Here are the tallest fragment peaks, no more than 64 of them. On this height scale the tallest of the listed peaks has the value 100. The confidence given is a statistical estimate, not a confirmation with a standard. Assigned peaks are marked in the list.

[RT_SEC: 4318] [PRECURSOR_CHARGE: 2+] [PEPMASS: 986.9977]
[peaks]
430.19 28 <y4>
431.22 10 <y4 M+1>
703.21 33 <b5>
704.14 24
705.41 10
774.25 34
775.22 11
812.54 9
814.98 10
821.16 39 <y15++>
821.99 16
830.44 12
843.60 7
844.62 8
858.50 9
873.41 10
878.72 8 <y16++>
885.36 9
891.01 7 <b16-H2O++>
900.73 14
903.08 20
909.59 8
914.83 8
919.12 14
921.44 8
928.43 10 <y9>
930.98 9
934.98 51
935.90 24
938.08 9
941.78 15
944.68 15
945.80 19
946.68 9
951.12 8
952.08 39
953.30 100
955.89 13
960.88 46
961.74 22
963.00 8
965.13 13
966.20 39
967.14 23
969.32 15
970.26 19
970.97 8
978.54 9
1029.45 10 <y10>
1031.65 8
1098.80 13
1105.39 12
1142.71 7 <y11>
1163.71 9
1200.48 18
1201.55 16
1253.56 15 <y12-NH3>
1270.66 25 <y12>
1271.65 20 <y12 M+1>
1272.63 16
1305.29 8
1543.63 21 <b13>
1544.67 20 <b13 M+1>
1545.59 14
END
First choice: (cam)-C(cam)DRVDQLTAQLADLAAR
Posterior probability: 0.35
Close rivals: C(cam)D(cam)RVDQLTAQLADLAAR - 0.05; anything else - 0.60
These differ only in where the modification sits.

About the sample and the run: Proteins were proteolysed with trypsin. Frag. method: CID. Expect fragment mass errors of up to 0.5 m/z.